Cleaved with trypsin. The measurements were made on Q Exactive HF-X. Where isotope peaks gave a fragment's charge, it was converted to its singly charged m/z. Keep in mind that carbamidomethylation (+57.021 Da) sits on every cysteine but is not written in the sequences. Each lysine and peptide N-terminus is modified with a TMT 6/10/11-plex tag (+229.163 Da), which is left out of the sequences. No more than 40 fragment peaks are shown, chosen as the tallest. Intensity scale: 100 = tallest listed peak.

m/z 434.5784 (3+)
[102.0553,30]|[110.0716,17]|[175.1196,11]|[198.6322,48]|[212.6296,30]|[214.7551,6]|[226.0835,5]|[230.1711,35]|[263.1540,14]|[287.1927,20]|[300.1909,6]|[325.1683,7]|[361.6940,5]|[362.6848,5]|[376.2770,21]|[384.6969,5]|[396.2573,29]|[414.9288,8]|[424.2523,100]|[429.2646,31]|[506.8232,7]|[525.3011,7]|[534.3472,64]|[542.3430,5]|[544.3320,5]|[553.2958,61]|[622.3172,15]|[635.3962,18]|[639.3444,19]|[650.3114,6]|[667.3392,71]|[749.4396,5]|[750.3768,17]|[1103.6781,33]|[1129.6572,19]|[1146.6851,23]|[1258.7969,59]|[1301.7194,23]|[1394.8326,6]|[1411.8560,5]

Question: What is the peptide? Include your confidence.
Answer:
- GHENTTGK, 99%

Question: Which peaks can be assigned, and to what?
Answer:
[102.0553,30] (immonium E)|[110.0716,17] (immonium H)|[175.1196,11] (unassigned)|[198.6322,48] (unassigned)|[212.6296,30] (b2^2)|[214.7551,6] (unassigned)|[226.0835,5] (unassigned)|[230.1711,35] (whole tag)|[263.1540,14] (unassigned)|[287.1927,20] (b1)|[300.1909,6] (unassigned)|[325.1683,7] (b4-H2O^2)|[361.6940,5] (unassigned)|[362.6848,5] (unassigned)|[376.2770,21] (y1)|[384.6969,5] (b5^2)|[396.2573,29] (a2)|[414.9288,8] (unassigned)|[424.2523,100] (b2)|[429.2646,31] (unassigned)|[506.8232,7] (unassigned)|[525.3011,7] (a3)|[534.3472,64] (y3)|[542.3430,5] (unassigned)|[544.3320,5] (unassigned)|[553.2958,61] (b3)|[622.3172,15] (unassigned)|[635.3962,18] (y4)|[639.3444,19] (a4)|[650.3114,6] (b4-NH3)|[667.3392,71] (b4)|[749.4396,5] (y5)|[750.3768,17] (b5-H2O)|[1103.6781,33] (unassigned)|[1129.6572,19] (unassigned)|[1146.6851,23] (unassigned)|[1258.7969,59] (unassigned)|[1301.7194,23] (precursor)|[1394.8326,6] (unassigned)|[1411.8560,5] (unassigned)